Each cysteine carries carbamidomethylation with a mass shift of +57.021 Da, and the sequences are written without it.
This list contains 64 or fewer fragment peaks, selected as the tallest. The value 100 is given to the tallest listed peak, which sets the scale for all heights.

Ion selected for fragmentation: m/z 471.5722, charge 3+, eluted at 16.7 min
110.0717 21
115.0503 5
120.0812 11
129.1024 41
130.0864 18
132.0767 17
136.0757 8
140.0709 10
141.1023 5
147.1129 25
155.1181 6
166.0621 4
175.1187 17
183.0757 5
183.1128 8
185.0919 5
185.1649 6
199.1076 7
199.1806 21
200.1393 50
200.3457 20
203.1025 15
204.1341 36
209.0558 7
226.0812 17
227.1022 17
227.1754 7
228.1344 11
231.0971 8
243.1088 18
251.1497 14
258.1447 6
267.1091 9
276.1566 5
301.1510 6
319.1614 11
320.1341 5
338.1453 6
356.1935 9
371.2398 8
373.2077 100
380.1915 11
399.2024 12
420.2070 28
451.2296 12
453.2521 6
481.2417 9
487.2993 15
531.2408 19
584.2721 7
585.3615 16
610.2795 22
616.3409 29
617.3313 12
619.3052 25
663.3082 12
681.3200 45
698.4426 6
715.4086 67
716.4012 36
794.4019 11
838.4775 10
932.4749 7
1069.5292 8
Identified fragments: 110.07 imm. H; 129.10 y1-18; 130.09 y1-17; 147.11 y1; 203.10 a2; 204.13 y2; 231.10 b2; 301.15 y3-18; 319.16 y3; 320.13 internal HEA-18; 338.15 internal HEA; 380.19 internal EIH; 420.21 y4; 451.23 internal IHEA; 481.24 b4; 531.24 y5-17; 610.28 b5; 619.31 y6; 663.31 b6-18; 681.32 b6; 794.40 b7; 932.47 y9; 1069.53 y10
Leading candidate: TEIHEALAQTDGK (99%)
Modifications: none | Precursor error: +0.3 ppm | Matched intensity: 38% | Backbone bonds with an ion: 10 of 12 | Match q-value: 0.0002 | Measured neutral mass: 1411.695 Da | Order not shown by the fragments: T1-E2, A8-Q9

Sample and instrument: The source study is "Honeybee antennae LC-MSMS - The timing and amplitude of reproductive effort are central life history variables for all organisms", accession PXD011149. This one is from Apis mellifera. Nurse bee antennae homogenized in liquid nitrogen, urea/thiourea/CHAPS lysis, trypsin digestion, high pH reversed-phase fractionation into 7 fractions; nano-LC-MS/MS on Q Exactive HF with EASY-nLC 1200; label-free quantification in PEAKS. Enzyme used for proteolysis: trypsin.